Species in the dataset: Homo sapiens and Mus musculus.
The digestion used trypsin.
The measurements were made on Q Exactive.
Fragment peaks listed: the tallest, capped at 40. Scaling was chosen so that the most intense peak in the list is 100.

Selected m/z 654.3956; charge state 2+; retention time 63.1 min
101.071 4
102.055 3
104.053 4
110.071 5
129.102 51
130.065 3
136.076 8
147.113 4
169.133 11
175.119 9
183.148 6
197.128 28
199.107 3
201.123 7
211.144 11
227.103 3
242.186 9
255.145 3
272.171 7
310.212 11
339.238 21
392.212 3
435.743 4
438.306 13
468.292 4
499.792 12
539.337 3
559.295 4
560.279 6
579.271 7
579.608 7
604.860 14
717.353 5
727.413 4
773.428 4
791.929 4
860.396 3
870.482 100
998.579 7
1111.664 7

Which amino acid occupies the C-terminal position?
Arginine, R.

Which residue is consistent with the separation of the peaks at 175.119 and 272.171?
Taking the difference yields 97.052, in agreement with proline (P), residue mass 97.053.

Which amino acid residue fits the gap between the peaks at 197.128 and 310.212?
The separation is 113.084, consistent with leucine or isoleucine (L/I) at residue mass 113.084.

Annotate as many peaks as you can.
mz,ion
175.119,y1 +R
272.171,y2 +P
468.292,y4 +PV
773.428,y7 +YAA
870.482,y8 +P
435.743,y8++
998.579,y9 +K
499.792,y9++
1111.664,y10 +L
604.860,y11++ +P
197.128,b2 +VP
310.212,b3 +L
438.306,b4 +K
255.145,y2-NH3
169.133,a2
183.148,int PL-CO
211.144,int PL
242.186,int LK
339.238,int PLK
136.076,Y immonium

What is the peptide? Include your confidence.
VPLKPYAAPVPR
Confidence: 0.99

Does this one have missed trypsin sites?
Missed cleavages: none.

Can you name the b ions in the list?
b2, b3 and b4.

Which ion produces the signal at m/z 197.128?
The peak at m/z 197.128 is b2: the first 2 residues (VP), charge 1+.